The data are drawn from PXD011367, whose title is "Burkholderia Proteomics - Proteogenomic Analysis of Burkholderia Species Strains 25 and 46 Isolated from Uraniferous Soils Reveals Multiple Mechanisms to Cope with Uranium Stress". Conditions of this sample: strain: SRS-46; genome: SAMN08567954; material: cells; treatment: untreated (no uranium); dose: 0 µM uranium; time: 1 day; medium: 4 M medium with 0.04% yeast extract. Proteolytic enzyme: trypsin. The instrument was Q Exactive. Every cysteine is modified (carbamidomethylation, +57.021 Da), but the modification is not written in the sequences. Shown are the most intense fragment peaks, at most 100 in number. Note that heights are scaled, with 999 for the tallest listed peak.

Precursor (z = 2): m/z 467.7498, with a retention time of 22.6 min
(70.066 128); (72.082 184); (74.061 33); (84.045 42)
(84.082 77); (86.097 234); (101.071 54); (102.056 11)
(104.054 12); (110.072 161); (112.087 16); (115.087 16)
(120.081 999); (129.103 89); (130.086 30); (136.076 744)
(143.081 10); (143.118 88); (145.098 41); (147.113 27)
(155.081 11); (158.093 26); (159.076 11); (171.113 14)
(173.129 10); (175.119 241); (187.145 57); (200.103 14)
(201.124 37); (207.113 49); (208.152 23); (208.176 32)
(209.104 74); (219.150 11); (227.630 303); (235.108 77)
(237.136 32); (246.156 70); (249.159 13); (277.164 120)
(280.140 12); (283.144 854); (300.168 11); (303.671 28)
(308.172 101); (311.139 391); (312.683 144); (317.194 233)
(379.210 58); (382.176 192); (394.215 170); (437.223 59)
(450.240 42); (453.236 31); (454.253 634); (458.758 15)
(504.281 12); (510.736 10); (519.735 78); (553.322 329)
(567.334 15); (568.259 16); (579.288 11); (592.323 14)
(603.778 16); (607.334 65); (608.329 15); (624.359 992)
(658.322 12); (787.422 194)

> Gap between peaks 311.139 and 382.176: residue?
Between the peaks lies a gap of 71.037, matching alanine (A), for which the residue mass is 71.037.

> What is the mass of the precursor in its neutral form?
933.485 Da, calculated as (m/z − 1.00728) × 2.

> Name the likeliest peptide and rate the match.
FYAVHAAR
Est. probability: 0.99
Alternatives: n/a

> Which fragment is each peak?
y1 at 175.119 | y2 at 246.156 | y3 at 317.194 | y4 at 454.253 | y4++ at 227.630 | y5 at 553.322 | y5++ at 277.164 | y6 at 624.359 | y6++ at 312.683 | y7 at 787.422 | y7++ at 394.215 | b2 at 311.139 | b3 at 382.176 | y1-NH3 at 158.093 | y3-NH3 at 300.168 | y4-NH3 at 437.223 | y6-NH3 at 607.334 | a2 at 283.144 | int AA-CO at 115.087 | int AA at 143.081 | int AV-CO at 143.118 | int AV at 171.113 | int YA-CO at 207.113 | int HA at 209.104 | int YA at 235.108 | int VH at 237.136 | int HAA at 280.140 | int AVH at 308.172 | int AVHA at 379.210 | immonium V at 72.082 | immonium H at 110.072 | immonium R-NH3 at 112.087 | immonium F at 120.081 | immonium Y at 136.076

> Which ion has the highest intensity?
Ion immonium F is the peak at m/z 120.081: the immonium ion of phenylalanine.

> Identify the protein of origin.
Nucleoside diphosphate kinase (ndk, A0AA88Z451, Burkholderia cepacia), residues 50 to 57; the same sequence is also encoded elsewhere (other genes: 1).

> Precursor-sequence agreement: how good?
From the calculated m/z, 467.7483, an error of +3.2 ppm follows.